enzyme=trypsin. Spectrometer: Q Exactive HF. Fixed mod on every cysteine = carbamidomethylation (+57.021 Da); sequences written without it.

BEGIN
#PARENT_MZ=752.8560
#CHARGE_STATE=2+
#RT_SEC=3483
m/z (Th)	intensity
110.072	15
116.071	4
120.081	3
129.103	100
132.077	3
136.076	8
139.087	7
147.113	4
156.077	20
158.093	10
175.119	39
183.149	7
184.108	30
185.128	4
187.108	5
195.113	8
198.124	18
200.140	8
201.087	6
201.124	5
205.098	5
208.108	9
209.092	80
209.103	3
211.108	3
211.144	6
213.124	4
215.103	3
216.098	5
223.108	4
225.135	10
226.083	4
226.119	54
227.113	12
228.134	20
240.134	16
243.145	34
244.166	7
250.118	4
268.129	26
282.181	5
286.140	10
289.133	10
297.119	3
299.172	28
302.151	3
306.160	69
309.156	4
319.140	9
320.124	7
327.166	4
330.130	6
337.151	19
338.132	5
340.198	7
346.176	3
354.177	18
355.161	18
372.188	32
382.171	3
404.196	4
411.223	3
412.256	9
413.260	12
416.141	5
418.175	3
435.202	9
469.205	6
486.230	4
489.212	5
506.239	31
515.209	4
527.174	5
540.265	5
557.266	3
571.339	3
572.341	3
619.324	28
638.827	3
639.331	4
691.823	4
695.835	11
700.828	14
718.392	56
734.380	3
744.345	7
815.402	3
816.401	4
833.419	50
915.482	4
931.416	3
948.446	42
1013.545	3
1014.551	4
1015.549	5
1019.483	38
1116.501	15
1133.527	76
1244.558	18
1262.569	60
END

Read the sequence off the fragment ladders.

Since the precursor at m/z 752.8560 has charge 2+, its neutral mass is 1503.697 Da.

y ladder from the C-terminus, baseline water + proton = 19.018:
y1 175.119: +156.101 = R
y2 306.160: +131.041 = M
y3 435.202: +129.042 = E
y4 506.239: +71.037 = A
y5 619.324: +113.085 = L/I
y6 718.392: +99.068 = V
y7 833.419: +115.027 = D
y8 948.446: +115.027 = D
y9 1019.483: +71.037 = A
y10 1133.527: +114.044 = N
y11 1262.569: +129.042 = E
Between the last y ion and the whole peptide (MH+): 242.14 = a mass that would fit E + L/I, or K + N

b series, N-terminal end first, starting from the mass of a proton (1.007):
b2 243.145: +242.138 = a mass that would fit E + L/I, or K + N
b3 372.188: +129.043 = E
b4 486.230: +114.042 = N
b5 557.266: +71.036 = A

Sequence with mass gaps: <gap 242.138>ENADDVLAEMR. L stands for leucine or isoleucine, which have the same mass.

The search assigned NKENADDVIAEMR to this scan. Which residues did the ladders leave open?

242.138 = NK (calculated 242.138)
Peptide mass: 1503.699 Da (calculated).

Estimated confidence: 99%
Annotation: y1-NH3+ 158.09 | y1+ 175.12 | int(IA) 185.13 | int(DV-CO) 187.11 | int(AE) 201.09 | int(DV) 215.10 | b2-H2O+ 225.14 | b2-NH3+ 226.12 | b2+ 243.15 | y2-NH3+ 289.13 | y2+ 306.16 | int(DDV) 330.13 | b3-H2O+ 354.18 | b3-NH3+ 355.16 | b3+ 372.19 | int(NADD) 416.14 | y3-NH3+ 418.18 | y3+ 435.20 | b4-NH3+ 469.21 | b4+ 486.23 | y4-NH3+ 489.21 | y4+ 506.24 | b5+ 557.27 | y5+ 619.32 | y12++ 695.84 | y6+ 718.39 | precursor-NH3++ 744.35 | y7-H2O+ 815.40 | y7+ 833.42 | y8-NH3+ 931.42 | y8+ 948.45 | y9+ 1019.48 | y10-NH3+ 1116.50 | y10+ 1133.53 | y11-H2O+ 1244.56 | y11+ 1262.57